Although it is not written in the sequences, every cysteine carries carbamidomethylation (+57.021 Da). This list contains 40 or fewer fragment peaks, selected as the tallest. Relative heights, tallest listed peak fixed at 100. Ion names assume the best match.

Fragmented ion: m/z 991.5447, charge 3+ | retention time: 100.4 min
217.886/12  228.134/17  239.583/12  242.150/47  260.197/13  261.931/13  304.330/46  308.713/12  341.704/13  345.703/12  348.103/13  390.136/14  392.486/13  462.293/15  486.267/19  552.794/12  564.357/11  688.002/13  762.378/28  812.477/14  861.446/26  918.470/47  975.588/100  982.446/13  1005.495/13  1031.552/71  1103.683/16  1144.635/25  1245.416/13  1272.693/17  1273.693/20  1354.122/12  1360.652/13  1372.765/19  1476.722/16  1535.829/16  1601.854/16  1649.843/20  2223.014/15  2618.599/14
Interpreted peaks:
| m/z | ion |
|---|---|
| 260.197 | y2 +LK |
| 462.293 | y4 +TT |
| 975.588 | y9 |
| 1103.683 | y10 +K |
| 1601.854 | y14 |
| 486.267 | b4 |
| 762.378 | b6 +FE |
| 861.446 | b7 +V |
| 918.470 | b8 +G |
| 1031.552 | b9 +I |
| 1144.635 | b10 +L |
| 1272.693 | b11 +Q |
| 1649.843 | b14 +VYD |
| 228.134 | internal-QV |
| 242.150 | internal-LQ |
| 1273.693 | b11 isotope |
Best candidate: LRTDFEVGILQVYDGYKPFIGVTTLK
How sure: 0.99
Mods: none
Formula: C140H218N32O39
Monoisotopic mass: 2971.6059 Da
Precursor mass error: +2.1 ppm
Explained intensity: 58%
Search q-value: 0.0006
Order not fixed by the main ion series: L1-D4, F5-E6, Y13-D14, G15-Y16, P18-V22, L25-K26

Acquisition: The enzyme used for digestion was trypsin. For these measurements the instrument was Q Exactive.